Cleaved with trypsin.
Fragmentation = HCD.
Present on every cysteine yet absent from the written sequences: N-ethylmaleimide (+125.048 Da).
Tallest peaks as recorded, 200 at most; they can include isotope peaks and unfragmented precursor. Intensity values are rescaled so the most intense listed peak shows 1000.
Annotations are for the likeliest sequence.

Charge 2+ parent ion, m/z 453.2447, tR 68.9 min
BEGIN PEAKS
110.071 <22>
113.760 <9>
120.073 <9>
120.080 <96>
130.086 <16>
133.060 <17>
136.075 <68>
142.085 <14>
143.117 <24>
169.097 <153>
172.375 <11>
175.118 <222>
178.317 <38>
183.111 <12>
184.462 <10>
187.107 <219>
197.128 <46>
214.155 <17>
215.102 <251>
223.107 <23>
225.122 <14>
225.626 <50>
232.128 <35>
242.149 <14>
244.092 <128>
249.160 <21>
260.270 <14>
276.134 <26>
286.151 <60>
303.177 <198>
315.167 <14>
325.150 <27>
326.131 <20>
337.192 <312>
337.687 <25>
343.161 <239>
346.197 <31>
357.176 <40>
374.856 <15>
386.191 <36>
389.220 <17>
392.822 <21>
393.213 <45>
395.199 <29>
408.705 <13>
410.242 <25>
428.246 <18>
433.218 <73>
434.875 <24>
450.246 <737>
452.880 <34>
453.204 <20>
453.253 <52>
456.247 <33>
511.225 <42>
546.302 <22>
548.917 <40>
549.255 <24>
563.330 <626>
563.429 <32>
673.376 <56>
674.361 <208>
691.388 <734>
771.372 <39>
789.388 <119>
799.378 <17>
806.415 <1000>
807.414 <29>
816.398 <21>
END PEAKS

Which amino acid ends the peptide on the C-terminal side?
Arginine, written R.

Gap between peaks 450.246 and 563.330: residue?
Measured gap 113.084 versus residue mass 113.084: a match to leucine or isoleucine (L/I).

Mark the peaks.
mz,ion
175.118,y_1
303.177,y_2
450.246,y_3
563.330,y_4
691.388,y_5
346.197,y_5++
806.415,y_6
215.102,b_2
343.161,b_3
456.247,b_4
286.151,y_2-NH3
433.218,y_3-NH3
546.302,y_4-NH3
674.361,y_5-NH3
337.687,y_5-NH3++
789.388,y_6-NH3
395.199,y_6-NH3++
325.150,b_3-H2O
326.131,b_3-NH3
187.107,a_2
315.167,a_3
214.155,internal QL-CO
242.149,internal QL
244.092,internal DQ
276.134,internal FQ
357.176,internal DQL
389.220,internal QLF
120.080,imm F
807.414,y_6 isotope

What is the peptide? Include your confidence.
  VDQLFQR | 0.99

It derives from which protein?
BY PROTMAP: gi|647401714|emb|CDR48069.1| RHTO0S16e00606g1_1 [Rhodosporidium toruloides] (FGENESH: predicted gene_9.131, A0A0K3CGU6, Rhodotorula toruloides), residues 410 to 416; number of other genes with the same peptide: 3.

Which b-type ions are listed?
b2, b3 and b4.

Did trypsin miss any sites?
No missed sites.